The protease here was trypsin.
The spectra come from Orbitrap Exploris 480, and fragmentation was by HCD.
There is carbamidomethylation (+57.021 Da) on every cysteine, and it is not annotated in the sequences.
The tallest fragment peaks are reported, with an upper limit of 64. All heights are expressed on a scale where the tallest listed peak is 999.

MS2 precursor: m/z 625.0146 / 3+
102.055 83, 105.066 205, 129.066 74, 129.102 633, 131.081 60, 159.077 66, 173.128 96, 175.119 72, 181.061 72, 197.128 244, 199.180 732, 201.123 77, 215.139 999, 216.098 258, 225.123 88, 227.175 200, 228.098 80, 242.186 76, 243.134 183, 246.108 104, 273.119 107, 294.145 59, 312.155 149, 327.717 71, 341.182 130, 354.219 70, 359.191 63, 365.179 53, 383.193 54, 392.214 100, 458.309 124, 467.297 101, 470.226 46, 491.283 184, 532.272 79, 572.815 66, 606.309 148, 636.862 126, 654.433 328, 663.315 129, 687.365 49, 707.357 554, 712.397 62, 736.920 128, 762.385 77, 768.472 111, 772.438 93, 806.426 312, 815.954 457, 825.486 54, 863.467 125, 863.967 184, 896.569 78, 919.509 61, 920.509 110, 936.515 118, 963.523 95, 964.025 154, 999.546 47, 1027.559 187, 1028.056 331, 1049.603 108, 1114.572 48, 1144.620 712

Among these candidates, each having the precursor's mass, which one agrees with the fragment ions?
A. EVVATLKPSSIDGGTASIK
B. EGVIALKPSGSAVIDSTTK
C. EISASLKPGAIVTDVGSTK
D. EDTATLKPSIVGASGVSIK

C - EISASLKPGAIVTDVGSTK.

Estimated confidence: 99%
Ion assignments:
215.139 a2
1144.620 y12
129.102 y1-H2O
707.357 y7
815.954 y17(2+)
806.426 y8
863.967 b18(2+)
491.283 y5
243.134 b2
312.155 b3-H2O
606.309 y6
736.920 y15(2+)
636.862 y13(2+)
936.515 b10-H2O
1049.603 b11-H2O
246.108 int SAS
392.214 y4
173.128 int IS-CO
772.438 y16(2+)
225.123 b2-H2O
102.055 a1
228.098 int SAS-H2O
201.123 int IS
242.186 int LK
129.066 int GA
572.815 y12(2+)
159.077 int SA
359.191 int ISAS
919.509 y9
131.081 int SA-CO
383.193 b4-H2O
470.226 b5-H2O
Probably co-isolated: LISQGASITIDRDNDKNPVVALR [z=4] - y1 175.119, b2 227.175, y4 458.309, y6 654.433, y7 768.472, y8 896.569